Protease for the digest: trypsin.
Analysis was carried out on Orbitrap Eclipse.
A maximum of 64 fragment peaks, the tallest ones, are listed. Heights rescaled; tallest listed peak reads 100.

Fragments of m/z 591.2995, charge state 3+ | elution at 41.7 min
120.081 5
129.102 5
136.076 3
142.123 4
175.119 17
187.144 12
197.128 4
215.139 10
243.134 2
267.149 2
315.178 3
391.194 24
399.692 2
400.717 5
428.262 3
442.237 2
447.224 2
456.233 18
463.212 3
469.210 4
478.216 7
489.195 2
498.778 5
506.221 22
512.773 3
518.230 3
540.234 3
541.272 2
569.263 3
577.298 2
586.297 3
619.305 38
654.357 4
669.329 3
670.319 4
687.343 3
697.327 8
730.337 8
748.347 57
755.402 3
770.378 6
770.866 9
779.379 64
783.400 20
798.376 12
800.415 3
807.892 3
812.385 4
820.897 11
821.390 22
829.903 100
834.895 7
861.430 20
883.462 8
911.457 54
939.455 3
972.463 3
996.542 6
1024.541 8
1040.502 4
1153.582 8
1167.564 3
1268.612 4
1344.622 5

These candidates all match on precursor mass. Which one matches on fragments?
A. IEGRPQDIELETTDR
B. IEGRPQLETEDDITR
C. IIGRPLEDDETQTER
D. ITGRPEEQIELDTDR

ITGRPEEQIELDTDR, listed as D. The matched b and y ions number 4 for A, 10 for B, 2 for C and 19 for D.

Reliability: near certain
Identified fragments:
* 175.119 = y1
* 187.144 = a2
* 197.128 = b2-H2O
* 215.139 = b2
* 243.134 = int IE
* 315.178 = int TGR
* 391.194 = y3
* 428.262 = b4
* 447.224 = b8-H2O++
* 456.233 = b8++
* 489.195 = y4-NH3
* 506.221 = y4
* 512.773 = b9++
* 577.298 = b10++
* 619.305 = y5
* 654.357 = b6
* 730.337 = y6-H2O
* 748.347 = y6
* 755.402 = a7
* 770.378 = y13-H2O++
* 770.866 = y13-NH3++
* 779.379 = y13++
* 783.400 = b7
* 820.897 = y14-H2O++
* 821.390 = y14-NH3++
* 829.903 = y14++
* 861.430 = y7
* 883.462 = a8
* 911.457 = b8
* 972.463 = y8-NH3
* 996.542 = a9
* 1024.541 = b9
* 1153.582 = b10
* 1344.622 = y11